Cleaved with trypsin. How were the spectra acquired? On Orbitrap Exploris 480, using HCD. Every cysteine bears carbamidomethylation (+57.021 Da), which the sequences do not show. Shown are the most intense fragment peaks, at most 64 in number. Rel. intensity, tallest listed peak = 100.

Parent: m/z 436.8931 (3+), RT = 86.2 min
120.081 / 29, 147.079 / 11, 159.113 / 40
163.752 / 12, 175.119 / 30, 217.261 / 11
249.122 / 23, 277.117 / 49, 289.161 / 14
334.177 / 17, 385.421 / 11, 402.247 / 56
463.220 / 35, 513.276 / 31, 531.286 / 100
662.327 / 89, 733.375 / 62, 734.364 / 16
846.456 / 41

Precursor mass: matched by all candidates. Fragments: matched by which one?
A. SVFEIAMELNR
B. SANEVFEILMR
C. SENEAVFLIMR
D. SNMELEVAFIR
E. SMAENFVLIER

A, i.e. SVFEIAMELNR. Tally of matched b and y ions: 9 for A, 1 for B, 1 for C, 1 for D and 1 for E.

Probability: 99%
Interpreted peaks: 120.081: imm F; 159.113: a2; 175.119: y1; 249.122: internal FE-28; 277.117: internal FE; 289.161: y2; 334.177: b3; 402.247: y3; 463.220: b4; 513.276: y4-18; 531.286: y4; 662.327: y5; 733.375: y6; 846.456: y7